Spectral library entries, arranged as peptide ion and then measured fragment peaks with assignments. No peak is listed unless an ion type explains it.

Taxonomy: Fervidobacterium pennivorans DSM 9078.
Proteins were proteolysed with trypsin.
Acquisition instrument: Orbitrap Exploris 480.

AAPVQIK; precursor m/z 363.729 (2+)
129.102	61	y1-H2O
130.086	18	y1-NH3
143.082	36	b2
147.113	28	y1
260.197	10	y2
292.692	100	y5 2+
325.188	46	int. PVQ
370.246	12	y3-H2O
371.232	12	y3-NH3
388.257	17	y3
438.272	8	int. PVQI
487.324	31	y4
584.378	41	y5
Confidence: 0.99